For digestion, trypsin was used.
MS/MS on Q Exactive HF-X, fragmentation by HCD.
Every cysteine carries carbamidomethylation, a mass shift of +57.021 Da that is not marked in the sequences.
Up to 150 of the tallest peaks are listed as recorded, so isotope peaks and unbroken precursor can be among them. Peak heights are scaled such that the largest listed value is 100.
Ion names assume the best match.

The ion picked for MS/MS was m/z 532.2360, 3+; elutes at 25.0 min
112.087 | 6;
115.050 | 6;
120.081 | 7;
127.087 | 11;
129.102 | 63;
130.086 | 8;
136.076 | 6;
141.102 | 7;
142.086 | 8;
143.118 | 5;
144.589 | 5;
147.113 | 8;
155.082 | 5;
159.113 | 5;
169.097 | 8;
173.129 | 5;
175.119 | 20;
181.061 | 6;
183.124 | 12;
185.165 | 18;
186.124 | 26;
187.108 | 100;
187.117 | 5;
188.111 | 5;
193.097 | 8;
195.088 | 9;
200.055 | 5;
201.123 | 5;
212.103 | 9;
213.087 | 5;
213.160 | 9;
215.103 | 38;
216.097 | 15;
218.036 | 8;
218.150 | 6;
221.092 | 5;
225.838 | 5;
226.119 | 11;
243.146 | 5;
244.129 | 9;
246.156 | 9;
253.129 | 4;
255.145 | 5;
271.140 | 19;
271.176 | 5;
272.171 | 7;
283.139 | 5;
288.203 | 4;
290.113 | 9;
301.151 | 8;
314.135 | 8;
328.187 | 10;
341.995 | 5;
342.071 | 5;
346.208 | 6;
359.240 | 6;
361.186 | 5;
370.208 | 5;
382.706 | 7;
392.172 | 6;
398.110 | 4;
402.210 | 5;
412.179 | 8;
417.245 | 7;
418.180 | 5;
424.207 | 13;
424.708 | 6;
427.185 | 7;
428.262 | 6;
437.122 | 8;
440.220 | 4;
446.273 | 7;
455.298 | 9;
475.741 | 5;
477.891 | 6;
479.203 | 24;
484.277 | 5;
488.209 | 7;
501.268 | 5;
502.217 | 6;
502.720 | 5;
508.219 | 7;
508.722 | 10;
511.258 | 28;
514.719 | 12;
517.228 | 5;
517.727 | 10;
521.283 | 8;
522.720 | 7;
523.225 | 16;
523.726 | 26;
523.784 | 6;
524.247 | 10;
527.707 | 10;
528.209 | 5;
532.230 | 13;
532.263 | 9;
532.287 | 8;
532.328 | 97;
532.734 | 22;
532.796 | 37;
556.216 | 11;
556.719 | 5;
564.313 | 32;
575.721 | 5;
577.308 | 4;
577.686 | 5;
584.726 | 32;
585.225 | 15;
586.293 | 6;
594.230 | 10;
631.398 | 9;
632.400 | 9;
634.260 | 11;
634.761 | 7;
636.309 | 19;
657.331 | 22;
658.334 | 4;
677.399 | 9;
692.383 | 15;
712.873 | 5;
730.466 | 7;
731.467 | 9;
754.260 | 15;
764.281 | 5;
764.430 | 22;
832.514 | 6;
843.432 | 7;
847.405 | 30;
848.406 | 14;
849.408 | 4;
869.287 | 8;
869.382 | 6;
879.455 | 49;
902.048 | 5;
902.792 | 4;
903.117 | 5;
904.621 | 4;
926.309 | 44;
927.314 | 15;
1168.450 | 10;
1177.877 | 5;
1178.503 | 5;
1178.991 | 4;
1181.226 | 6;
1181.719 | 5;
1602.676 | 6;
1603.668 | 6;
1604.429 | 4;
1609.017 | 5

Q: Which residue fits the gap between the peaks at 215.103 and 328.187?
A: The residue matching the gap of 113.084 is leucine or isoleucine (L/I), residue mass 113.084.

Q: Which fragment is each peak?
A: 175.119: y1 +R; 392.172: y3 +GC; 479.203: y4 +S; 594.230: y5 +D; 754.260: y6 +C; 869.287: y7 +D; 926.309: y8 +G; 1168.450: y9 +K(gg); 584.726: y9^2; 634.260: y10^2 +V; 215.103: b2 +DV; 328.187: b3 +L; 575.721: y9-18^2; 187.108: a2; 455.298: LVK(gg) internal; 112.087: R-17 immonium; 188.111: a2 13C; 585.225: y9^2 13C; 634.761: y10^2 13C; 927.314: y8 13C

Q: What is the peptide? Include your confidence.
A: DVLVK(gg)GDCDSGCR
Posterior probability: 99%
Next best: none close

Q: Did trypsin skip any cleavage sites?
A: None present.

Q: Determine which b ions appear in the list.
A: b2 and b3.

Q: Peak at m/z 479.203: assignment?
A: That peak, m/z 479.203, is y4: the last 4 residues (SGCR), charge 1+.

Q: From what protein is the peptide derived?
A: Sirtuin 2 (Silent mating type information regulation homolog) 2 ( cerevisiae) (A0A0F7SG63), residues 905 to 917.